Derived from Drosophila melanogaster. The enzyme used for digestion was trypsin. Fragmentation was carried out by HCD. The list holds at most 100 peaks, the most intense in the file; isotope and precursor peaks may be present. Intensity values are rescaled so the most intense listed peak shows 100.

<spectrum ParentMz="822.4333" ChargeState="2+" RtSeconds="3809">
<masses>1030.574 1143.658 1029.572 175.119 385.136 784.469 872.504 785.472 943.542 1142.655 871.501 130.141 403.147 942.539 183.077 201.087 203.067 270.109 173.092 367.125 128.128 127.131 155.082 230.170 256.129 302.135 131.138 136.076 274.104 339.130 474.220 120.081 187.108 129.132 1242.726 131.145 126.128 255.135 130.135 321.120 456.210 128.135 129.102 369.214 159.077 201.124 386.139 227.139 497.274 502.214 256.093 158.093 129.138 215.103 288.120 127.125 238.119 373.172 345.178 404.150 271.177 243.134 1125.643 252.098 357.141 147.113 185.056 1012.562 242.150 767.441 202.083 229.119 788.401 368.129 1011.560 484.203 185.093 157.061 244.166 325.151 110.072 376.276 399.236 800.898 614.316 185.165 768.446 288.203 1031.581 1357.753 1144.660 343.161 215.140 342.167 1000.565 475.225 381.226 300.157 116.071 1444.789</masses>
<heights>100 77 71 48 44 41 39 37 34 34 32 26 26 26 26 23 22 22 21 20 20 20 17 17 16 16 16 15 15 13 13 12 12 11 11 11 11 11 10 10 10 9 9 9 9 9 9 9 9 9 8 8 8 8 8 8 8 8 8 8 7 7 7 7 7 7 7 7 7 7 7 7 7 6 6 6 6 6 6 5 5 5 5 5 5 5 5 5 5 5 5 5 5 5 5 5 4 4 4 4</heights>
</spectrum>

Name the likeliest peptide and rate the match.
EASDVISASPSALQLR
Chance of being right: 0.99

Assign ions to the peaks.
y1 = 175.119 | y2 = 288.203 | y7 = 784.469 | y8 = 871.501 | y9 = 942.539 | y10 = 1029.572 | y11 = 1142.655 | b2 = 201.087 | b3 = 288.120 | b4 = 403.147 | b5 = 502.214 | y1-NH3 = 158.093 | y2-NH3 = 271.177 | y3-NH3 = 399.236 | y7-NH3 = 767.441 | y10-H2O = 1011.560 | b2-H2O = 183.077 | b3-H2O = 270.109 | b4-H2O = 385.136 | b5-H2O = 484.203 | a2 = 173.092 | a5 = 474.220 | int(ASP-H2O) = 238.119 | int(ASD-H2O) = 256.093 | int(ASP) = 256.129 | int(ASD) = 274.104 | int(SDV) = 302.135 | int(SASP) = 343.161 | int(PSAL) = 369.214 | int(ASDV) = 373.172 | int(PSALQ) = 497.274 | reporter = 126.128 | reporter = 127.125 | reporter = 127.131 | reporter = 128.128 | reporter = 128.135 | reporter = 129.132 | reporter = 129.138 | reporter = 130.135 | reporter = 130.141 | reporter = 131.138 | reporter = 131.145 | b4-H2O 13C = 386.139 | b4 13C = 404.150 | a5 13C = 475.225 | y7-NH3 13C = 768.446 | y7 13C = 785.472 | y10-H2O 13C = 1012.562

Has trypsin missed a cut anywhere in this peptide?
No, none.

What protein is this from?
Mec2 (Mec2, Q9VWL0), residues 270 to 285.

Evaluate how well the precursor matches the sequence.
Theoretical m/z = 822.4336, thus error = -0.3 ppm.